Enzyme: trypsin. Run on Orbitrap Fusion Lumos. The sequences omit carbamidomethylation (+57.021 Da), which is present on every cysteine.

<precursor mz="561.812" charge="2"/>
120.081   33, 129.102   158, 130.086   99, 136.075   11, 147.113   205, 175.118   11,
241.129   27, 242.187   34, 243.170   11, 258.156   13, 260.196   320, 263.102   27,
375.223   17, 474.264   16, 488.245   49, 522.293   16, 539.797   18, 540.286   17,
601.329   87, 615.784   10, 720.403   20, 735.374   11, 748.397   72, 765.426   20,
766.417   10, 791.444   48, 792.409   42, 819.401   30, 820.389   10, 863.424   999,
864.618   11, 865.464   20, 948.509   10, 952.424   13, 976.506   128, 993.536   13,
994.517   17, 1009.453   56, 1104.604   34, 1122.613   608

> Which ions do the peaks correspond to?
147.11: y1 +K; 260.20: y2 +L; 375.22: y3 +D; 522.29: y4 +F; 865.46: y7 +TEL; 258.16: b2 +TR; 488.25: b4 +TE; 601.33: b5 +L; 748.40: b6 +F; 863.42: b7 +D; 976.51: b8 +L; 129.10: y1-H2O; 130.09: y1-NH3; 242.19: y2-H2O; 243.17: y2-NH3; 241.13: b2-NH3; 720.40: a6; 948.51: a8; 1122.61: prec; 263.10: int(FD); 120.08: F immonium

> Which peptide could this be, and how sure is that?
TRTELFDLK
Probability correct: 99%

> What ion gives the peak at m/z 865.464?
m/z 865.464 = y7; the last 7 residues (TELFDLK), charge 1+.

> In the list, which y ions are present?
y1, y2, y3, y4 and y7.